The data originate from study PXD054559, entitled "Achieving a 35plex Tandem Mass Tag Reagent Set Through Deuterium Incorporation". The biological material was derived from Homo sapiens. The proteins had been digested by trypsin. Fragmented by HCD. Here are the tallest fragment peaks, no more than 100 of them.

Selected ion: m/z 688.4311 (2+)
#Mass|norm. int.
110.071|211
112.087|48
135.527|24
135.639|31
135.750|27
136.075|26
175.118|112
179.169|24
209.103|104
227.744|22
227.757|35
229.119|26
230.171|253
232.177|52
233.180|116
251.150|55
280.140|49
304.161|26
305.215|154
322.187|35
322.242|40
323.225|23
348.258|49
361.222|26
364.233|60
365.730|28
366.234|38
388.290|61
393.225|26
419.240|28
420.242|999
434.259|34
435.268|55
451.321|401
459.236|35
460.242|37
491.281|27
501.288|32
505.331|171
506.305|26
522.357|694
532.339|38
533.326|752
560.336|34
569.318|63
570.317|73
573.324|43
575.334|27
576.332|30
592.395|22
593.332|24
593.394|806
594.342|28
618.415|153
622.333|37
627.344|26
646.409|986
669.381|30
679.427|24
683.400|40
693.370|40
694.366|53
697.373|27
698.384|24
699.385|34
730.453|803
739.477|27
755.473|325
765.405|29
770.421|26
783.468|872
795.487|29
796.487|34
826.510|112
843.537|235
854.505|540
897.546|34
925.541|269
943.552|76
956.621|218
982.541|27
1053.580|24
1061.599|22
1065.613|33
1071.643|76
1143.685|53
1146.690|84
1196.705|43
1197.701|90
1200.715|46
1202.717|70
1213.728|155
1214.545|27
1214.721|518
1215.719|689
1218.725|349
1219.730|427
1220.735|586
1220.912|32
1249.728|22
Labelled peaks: y1+ +K[TMTpro] at 451.321, y2+ +A at 522.357, y3+ +A at 593.394, y4+ +H at 730.453, y4++ at 365.730, y5+ +L at 843.537, y6+ +I at 956.621, b1+ +[TMTpro]-D at 420.242, b2+ +I at 533.326, b3+ +L at 646.409, b4+ +H at 783.468, b5+ +A at 854.505, b6+ +A at 925.541, y5-NH3+ at 826.510, a2+ at 505.331, a3+ at 618.415, a4+ at 755.473, a6+ at 897.546, p-H2O++ at 679.427, internal HA at 209.103, internal LH at 251.150, internal HAA at 280.140, internal LHA at 322.187, internal ILH at 364.233, internal LHAA at 393.225, internal ILHA at 435.268, imm(H) at 110.071, cleaved tag at 305.215
Proposed sequence: [TMTpro]-DILHAAK[TMTpro] [confident, 99%]
PTMs: a TMTpro tag on the N-terminus and a TMTpro tag on K7
Formula: C50[13C]14H108N12[15N]4O16
Mass error: -0.3 ppm
Explained intensity: 62%
Backbone bonds with an ion: 6 of 6
Protein match: Activating signal cointegrator 1 complex subunit 3 (ASCC3, Q8N3C0)
Species: Homo sapiens
Stretches of unproven order: none